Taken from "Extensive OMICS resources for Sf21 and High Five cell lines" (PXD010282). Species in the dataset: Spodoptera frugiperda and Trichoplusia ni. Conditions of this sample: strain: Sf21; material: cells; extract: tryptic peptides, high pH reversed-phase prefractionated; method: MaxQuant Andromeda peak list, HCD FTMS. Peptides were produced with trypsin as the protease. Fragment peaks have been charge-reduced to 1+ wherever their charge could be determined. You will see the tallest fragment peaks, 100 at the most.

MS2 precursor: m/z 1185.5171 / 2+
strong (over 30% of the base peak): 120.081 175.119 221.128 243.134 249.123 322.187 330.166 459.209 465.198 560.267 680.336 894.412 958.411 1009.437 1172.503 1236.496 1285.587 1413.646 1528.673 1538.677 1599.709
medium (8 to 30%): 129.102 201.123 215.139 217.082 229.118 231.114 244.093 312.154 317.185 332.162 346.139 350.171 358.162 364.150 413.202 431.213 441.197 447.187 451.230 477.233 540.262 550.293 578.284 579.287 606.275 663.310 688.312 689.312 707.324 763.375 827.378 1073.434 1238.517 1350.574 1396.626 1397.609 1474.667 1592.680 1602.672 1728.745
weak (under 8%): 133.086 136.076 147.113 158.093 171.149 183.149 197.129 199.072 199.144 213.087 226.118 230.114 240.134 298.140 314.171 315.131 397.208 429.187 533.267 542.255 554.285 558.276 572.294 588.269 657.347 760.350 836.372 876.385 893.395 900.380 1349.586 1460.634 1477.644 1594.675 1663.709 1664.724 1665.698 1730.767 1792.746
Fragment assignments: [(120.081, "imm. F"), (136.076, "imm. Y"), (158.093, "y1-NH3"), (175.119, "y1"), (221.128, "a2"), (231.114, "b2-H2O"), (249.123, "b2"), (312.154, "int. TDL-H2O"), (314.171, "int. LEA"), (315.131, "int. ADQ"), (322.187, "y2"), (330.166, "int. TDL"), (332.162, "b3-H2O"), (346.139, "int. FTD-H2O"), (350.171, "b3"), (358.162, "int. DLE"), (364.150, "int. FTD"), (447.187, "b4-H2O"), (451.230, "y3"), (459.209, "int. TDLE"), (465.198, "b4"), (477.233, "int. FTDL"), (560.267, "b5-H2O"), (578.284, "b5"), (579.287, "y4"), (663.310, "y5-NH3"), (680.336, "y5"), (689.312, "b6-H2O"), (707.324, "b6"), (760.350, "b7-H2O"), (763.375, "y6-CH4SO"), (827.378, "y6"), (893.395, "b8"), (894.412, "y7-CH4SO"), (958.411, "y7"), (1009.437, "y8-CH4SO"), (1073.434, "y8"), (1172.503, "y9-CH4SO"), (1236.496, "y9"), (1285.587, "y10-CH4SO"), (1349.586, "y10"), (1413.646, "y11-CH4SO"), (1477.644, "y11"), (1528.673, "y12-CH4SO"), (1592.680, "y12"), (1599.709, "y13-CH4SO"), (1663.709, "y13"), (1664.724, "y13 iso1"), (1728.745, "y14-CH4SO"), (1792.746, "y14")]
Best candidate: TFTDLEADQLYDMM[Oxidation]TQEFR
How sure: strong, 90%
Lower-ranked matches: TFTDLEADQLYDM[Oxidation]MTQEFR [very weak, 10%]
Mods: oxidation on M14
Calculated monoisotopic mass: 2369.0192 Da
Error: +0.2 ppm
Backbone bonds with an ion: 17 of 18
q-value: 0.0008
Neutral mass: 2369.020 Da
Residues whose order the peaks leave open: T1-F2